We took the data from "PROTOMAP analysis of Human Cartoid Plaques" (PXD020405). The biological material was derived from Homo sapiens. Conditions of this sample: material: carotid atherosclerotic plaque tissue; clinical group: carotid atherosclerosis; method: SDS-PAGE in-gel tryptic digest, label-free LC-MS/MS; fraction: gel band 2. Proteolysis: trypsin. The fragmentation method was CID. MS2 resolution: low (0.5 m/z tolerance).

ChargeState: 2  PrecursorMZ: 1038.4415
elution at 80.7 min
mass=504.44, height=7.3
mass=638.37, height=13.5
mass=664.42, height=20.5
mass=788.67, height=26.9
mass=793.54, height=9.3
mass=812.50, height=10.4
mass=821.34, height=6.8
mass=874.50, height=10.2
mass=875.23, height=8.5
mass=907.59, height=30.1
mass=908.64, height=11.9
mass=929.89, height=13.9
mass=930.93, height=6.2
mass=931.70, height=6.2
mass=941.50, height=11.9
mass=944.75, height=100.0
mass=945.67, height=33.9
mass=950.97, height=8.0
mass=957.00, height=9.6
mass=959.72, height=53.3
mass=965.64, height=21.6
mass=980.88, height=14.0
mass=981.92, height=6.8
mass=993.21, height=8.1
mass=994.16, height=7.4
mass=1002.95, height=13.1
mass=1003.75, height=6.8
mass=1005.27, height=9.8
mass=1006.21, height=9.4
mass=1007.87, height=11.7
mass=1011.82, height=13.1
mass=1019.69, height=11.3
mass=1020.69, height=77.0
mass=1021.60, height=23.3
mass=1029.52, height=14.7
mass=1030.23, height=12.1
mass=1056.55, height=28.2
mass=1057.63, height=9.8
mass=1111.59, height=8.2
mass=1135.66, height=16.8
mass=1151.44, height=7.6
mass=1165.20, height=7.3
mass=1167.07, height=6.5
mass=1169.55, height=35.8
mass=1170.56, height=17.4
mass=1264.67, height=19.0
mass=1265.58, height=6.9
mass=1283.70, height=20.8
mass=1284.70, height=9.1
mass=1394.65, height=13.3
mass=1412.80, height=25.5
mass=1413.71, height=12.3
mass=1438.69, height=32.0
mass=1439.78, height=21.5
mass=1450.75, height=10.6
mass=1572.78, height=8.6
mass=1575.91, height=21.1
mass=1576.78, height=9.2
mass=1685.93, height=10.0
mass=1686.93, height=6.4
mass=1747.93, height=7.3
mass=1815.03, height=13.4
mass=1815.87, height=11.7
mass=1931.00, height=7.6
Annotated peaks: 504.44 y4, 664.42 y5, 793.54 y6, 907.59 y7, 1020.69 y8, 1135.66 y9, 1264.67 y10, 1438.69 y11, 1575.91 y12, 788.67 y12++, 1747.93 y14, 874.50 y14++, 959.72 y16++, 638.37 b7, 812.50 b8, 941.50 b9, 1056.55 b10, 1169.55 b11, 1283.70 b12, 1412.80 b13, 1572.78 b14, 1685.93 b15, 1815.03 b16, 965.64 b17++, 1394.65 b13-H2O, 1029.52 p-H2O++, 908.64 y7 isotope, 1021.60 y8 isotope, 1057.63 b10 isotope, 1170.56 b11 isotope, 1284.70 b12 isotope, 1413.71 b13 isotope, 1439.78 y11 isotope, 1576.78 y12 isotope, 1686.93 b15 isotope, 1815.87 b16 isotope
Possible peptides:
* ASGLGDHC[+71.0371]EDINEC[+57.0215]LEDK (0.90)
PTMs: propionamide on C8 and carbamidomethylation on C14 | Molecular formula: C82H130N24O35S2 | Monoisotopic mass: 2074.8572 Da | Matched intensity: 65% | Cleavages seen: 14 of 17 | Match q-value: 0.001 | Protein: Latent-transforming growth factor beta-binding protein 1 (LTBP1, Q14766) | Taxon: Homo sapiens | Precursor neutral mass: 2074.868 Da